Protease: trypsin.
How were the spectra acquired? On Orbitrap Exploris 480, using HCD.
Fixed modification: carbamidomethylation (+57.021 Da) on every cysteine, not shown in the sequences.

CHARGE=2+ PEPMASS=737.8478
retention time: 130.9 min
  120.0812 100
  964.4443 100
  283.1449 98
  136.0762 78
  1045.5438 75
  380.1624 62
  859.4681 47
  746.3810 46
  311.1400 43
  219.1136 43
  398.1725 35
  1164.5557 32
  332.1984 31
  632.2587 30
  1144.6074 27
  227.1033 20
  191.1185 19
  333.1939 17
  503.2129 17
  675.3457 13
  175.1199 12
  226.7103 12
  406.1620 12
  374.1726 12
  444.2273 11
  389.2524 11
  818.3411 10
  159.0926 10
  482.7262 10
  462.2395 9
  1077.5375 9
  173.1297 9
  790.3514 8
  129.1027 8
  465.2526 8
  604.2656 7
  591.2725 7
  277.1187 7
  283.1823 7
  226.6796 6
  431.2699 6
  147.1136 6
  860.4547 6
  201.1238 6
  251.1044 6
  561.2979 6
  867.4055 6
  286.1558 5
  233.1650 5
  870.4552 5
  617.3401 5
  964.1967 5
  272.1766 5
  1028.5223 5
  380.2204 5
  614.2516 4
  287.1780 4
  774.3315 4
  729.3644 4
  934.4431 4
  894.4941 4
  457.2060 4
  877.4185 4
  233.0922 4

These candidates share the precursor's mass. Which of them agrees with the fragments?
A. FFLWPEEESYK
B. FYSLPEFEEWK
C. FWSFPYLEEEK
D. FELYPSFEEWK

B
Matched b and y ions stand at 1 for A, 9 for B, 1 for C and 5 for D.

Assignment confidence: confident, 99%
Assigned peaks: 147.1136 (y1), 333.1939 (y2), 462.2395 (y3), 964.4443 (y7), 482.7262 (y7^2+), 1077.5375 (y8), 1164.5557 (y9), 311.1400 (b2), 398.1725 (b3), 129.1027 (y1-18), 444.2273 (y3-18), 380.1624 (b3-18), 283.1449 (a2), 173.1297 (int. SL-28), 201.1238 (int. SL), 227.1033 (int. PE), 233.0922 (int. YS-18), 251.1044 (int. YS), 277.1187 (int. EF), 374.1726 (int. PEF), 406.1620 (int. EFE), 503.2129 (int. PEFE), 632.2587 (int. PEFEE), 818.3411 (int. PEFEEW), 120.0812 (imm(F)), 136.0762 (imm(Y)), 159.0926 (imm(W))